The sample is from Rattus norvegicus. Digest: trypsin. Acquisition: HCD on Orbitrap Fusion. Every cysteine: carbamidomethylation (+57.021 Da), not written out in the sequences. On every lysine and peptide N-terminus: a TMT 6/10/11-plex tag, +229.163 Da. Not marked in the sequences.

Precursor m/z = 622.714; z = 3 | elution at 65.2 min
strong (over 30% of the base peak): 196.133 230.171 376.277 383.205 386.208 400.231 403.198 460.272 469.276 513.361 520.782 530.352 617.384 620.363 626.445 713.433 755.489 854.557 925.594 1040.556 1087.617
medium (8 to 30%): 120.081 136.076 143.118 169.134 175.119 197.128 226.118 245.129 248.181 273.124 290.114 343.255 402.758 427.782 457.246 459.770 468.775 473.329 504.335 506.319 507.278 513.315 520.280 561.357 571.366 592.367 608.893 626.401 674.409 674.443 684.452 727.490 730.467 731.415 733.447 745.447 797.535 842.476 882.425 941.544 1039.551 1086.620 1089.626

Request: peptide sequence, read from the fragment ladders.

The precursor, m/z 622.714 with charge state 3+, has neutral mass 1865.120 Da.

y-ion series, C-terminus onward, starting at 19.018 (water plus a proton):
y1 175.119: +156.101 = R
y ion 400.231: +225.112 = a gap that may be P + Q (this step gives no order)
y ion 513.315: +113.084 = L/I
y ion 626.401: +113.086 = L/I
y ion 713.433: +87.032 = S
y ion 842.476: +129.043 = E
y ion 941.544: +99.068 = V
What remains between the final y ion and the whole peptide (MH+)? 924.58 = a gap, left open

b ladder (N-terminus first), start = proton (1.007):
b1 343.255: +342.248 = L/I with the terminal +229.16
b3 513.361: +170.106 = a gap that may be A + V, or G + L/I (this step gives no order)
b4 626.445: +113.084 = L/I
b5 755.489: +129.044 = E
b6 854.557: +99.068 = V
b7 925.594: +71.037 = A

That gives L<gap 170.106>LEVAVESLL<gap 225.112>R; these steps do not settle the rest. L = Leu or Ile.

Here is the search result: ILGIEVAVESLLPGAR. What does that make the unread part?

- LG: calculated 170.106, observed 170.106
- PGA: calculated 225.111, observed 225.112
Its calculated mass is 1865.119 Da, and the precursor gives 1865.120.

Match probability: 99%
Explained peaks:
- y1, 175.119
- int(PGA), 226.118
- cleaved tag, 230.171
- b1, 343.255
- y4-NH3, 383.205
- y4, 400.231
- y5, 513.315
- b3, 513.361
- y6, 626.401
- b4, 626.445
- y7, 713.433
- a5, 727.490
- b5, 755.489
- y8, 842.476
- b6, 854.557
- b7, 925.594
- y9, 941.544